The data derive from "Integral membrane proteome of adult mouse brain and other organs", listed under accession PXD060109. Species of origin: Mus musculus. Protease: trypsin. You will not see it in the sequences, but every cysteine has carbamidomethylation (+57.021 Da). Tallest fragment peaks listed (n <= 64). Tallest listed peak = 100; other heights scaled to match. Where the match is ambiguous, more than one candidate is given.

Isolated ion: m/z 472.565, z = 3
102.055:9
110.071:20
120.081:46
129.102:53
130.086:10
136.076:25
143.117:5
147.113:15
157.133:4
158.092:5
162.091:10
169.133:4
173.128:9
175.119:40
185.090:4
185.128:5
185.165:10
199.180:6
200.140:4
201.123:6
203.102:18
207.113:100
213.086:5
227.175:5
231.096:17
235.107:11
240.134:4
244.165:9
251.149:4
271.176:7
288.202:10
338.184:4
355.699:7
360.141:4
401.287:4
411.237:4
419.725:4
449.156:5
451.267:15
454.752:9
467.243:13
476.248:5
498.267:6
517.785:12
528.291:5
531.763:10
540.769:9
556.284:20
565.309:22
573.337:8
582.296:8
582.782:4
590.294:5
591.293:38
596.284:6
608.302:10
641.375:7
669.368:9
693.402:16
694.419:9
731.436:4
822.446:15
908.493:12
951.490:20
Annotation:
  175.12 y1 +R
  288.20 y2 +I
  451.27 y3 +Y
  565.31 y4 +N
  693.40 y5 +K
  822.45 y6 +E
  951.49 y7 +E
  476.25 y7++
  540.77 y8++ +E
  591.29 y9++ +T
  235.11 b2 +SF
  158.09 y1-NH3
  271.18 y2-NH3
  467.24 y7-H2O++
  531.76 y8-H2O++
  582.78 y9-NH3++
  207.11 a2
  203.10 internal TE-CO
  213.09 internal TE-H2O
  231.10 internal TE
  360.14 internal TEE
  102.06 imm. E
  120.08 imm. F
  136.08 imm. Y
Proposed peptide: SFTEEEKNYIR, firm, 99%
Formula: C62H94N16O22 | Calculated mass: 1414.6729 Da | Backbone bonds with an ion: 9 of 10 | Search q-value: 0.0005 | Protein match: Lactase/phlorizin hydrolase (Lct, F8VPT3) | Protein's organism: Mus musculus | Observed mass: 1414.673 Da | Residues whose order the peaks leave open: S1-F2